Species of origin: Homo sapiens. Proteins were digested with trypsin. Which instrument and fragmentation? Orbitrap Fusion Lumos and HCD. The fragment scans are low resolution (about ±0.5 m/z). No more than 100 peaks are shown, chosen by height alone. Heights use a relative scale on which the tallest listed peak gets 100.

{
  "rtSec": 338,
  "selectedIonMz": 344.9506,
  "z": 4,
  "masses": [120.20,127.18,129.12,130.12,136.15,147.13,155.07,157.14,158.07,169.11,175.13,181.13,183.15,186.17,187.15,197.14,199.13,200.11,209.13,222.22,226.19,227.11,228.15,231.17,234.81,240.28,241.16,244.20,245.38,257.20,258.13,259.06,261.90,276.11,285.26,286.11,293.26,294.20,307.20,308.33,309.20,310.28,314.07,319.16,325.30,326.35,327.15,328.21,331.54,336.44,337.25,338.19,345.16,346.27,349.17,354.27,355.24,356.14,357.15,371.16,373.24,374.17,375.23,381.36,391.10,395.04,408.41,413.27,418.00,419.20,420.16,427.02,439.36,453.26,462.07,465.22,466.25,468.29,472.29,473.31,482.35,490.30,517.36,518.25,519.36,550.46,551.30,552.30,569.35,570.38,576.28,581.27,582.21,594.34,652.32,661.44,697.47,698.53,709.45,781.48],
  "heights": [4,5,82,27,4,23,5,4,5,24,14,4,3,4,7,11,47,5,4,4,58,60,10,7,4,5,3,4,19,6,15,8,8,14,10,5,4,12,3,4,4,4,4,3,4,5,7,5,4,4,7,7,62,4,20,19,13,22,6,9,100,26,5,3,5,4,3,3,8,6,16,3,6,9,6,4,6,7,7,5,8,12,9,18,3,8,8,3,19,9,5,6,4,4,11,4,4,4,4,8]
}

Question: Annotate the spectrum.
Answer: y1+ 147.13, y2+ 276.11, y3+ 373.24, y4+ 472.29, y5+ 569.35, y5++ 285.26, y6+ 697.47, y6++ 349.17, b2+ 197.14, y1-H2O+ 129.12, y2-H2O+ 258.13, y9-H2O++ 517.36, a2+ 169.11, y3+ isotope 374.17, y5+ isotope 570.38

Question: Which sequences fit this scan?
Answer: VPEEPKKPVPEK
ID confidence: 99%
Could also be: none

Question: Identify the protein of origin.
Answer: Titin (TTN, Q8WZ42), residues 10535 to 10546.

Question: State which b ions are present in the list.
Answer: b2.

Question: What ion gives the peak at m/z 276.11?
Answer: m/z 276.11 is assigned as y2+, that is, the last 2 residues (EK), charge 1+.